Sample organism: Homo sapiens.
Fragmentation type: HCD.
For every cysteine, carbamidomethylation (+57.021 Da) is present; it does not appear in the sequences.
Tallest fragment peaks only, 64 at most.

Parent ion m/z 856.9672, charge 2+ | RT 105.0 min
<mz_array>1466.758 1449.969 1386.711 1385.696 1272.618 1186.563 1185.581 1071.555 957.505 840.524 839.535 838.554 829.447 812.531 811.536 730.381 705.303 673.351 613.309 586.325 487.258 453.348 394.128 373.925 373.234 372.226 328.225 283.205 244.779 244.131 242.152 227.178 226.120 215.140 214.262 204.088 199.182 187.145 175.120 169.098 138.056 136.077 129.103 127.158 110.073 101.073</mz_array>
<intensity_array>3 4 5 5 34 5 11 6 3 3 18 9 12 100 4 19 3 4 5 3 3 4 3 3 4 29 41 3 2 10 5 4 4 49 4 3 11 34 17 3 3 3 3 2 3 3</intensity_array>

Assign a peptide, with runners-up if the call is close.
TILISNNQVGSVDPQK, probability 99%

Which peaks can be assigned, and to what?
y3: 372.226
y4: 487.258
y5: 586.325
y6: 673.351
y7: 730.381
y8: 829.447
y9: 957.505
y10: 1071.555
y11: 1185.581
y12: 1272.618
y13: 1385.696
b2: 215.140
b3: 328.225
y1-H2O: 129.103
a2: 187.145
internal IL-CO: 199.182
internal PQ: 226.120
internal IL: 227.178
internal VGS: 244.131
immonium Q: 101.073
y13 isotope: 1386.711

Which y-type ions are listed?
y3, y4, y5, y6, y7, y8, y9, y10, y11, y12 and y13.